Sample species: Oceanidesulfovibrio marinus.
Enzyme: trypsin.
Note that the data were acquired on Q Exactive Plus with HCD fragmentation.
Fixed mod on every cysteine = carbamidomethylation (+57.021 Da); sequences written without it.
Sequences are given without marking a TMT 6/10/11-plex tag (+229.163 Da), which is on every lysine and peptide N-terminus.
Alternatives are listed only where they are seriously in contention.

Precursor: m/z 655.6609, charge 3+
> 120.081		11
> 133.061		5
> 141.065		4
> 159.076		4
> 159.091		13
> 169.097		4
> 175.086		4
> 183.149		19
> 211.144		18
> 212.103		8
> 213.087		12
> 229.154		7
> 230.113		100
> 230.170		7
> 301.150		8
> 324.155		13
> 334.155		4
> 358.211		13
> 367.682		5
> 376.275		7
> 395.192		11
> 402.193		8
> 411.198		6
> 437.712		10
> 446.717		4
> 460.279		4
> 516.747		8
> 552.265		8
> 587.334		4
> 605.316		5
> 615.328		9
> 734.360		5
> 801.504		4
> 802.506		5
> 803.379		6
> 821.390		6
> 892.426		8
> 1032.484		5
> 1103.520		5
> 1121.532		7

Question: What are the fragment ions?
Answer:
133.061  y1 +N
230.113  y2 +P
301.150  y3 +A
605.316  b3 +VM(ox)E
734.360  b4 +E
821.390  b5 +S
892.426  b6 +A
1121.532  b9 +ASA
212.103  y2-H2O
213.087  y2-NH3
803.379  b5-H2O
1032.484  b8-H2O
1103.520  b9-H2O
141.065  SA-H2O internal
159.076  SA internal
169.097  AP internal
183.149  PI-CO internal
211.144  PI internal
334.155  FW internal
358.211  PIF internal
615.328  PIFWA internal
120.081  immonium F
159.091  immonium W
230.170  tag ion

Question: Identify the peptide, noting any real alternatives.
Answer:
  VM(ox)EESAASAPIFWAPN, probability 0.99

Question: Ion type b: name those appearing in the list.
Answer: b3, b4, b5, b6 and b9.